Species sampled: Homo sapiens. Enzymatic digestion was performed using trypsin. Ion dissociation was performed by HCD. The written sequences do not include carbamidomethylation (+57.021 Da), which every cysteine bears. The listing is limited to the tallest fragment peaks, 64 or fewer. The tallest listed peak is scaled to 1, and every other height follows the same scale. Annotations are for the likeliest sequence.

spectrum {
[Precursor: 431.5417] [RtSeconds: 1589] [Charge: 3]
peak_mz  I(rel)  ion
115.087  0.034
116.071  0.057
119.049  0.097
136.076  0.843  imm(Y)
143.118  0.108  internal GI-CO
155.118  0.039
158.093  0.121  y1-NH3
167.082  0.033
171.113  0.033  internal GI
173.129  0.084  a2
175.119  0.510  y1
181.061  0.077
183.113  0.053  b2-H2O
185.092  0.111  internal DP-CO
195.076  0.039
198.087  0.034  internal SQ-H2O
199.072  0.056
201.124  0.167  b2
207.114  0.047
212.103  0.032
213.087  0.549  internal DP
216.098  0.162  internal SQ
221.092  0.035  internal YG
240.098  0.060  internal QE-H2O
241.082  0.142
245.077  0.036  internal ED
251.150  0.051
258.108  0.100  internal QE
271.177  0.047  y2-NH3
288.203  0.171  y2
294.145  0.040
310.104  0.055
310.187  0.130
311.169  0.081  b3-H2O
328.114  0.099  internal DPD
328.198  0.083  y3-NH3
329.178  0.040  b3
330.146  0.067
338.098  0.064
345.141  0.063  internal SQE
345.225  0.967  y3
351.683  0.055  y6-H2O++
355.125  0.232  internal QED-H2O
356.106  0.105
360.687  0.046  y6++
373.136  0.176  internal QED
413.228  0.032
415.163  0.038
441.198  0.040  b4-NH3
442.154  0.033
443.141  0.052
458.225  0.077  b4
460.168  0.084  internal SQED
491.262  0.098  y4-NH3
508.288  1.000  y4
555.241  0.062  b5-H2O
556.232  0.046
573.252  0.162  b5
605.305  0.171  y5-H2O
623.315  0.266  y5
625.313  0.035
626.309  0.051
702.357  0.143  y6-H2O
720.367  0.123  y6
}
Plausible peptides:
1) LSQEDPDYGIR (secure, 99%)
Mods: none | Elemental formula: C55H85N15O21 | Mass error: -0.9 ppm | Backbone bonds with an ion: 9 of 10 | Protein's organism: Homo sapiens | Neutral mass: 1291.603 Da | Order not fixed by the main ion series: L1-S2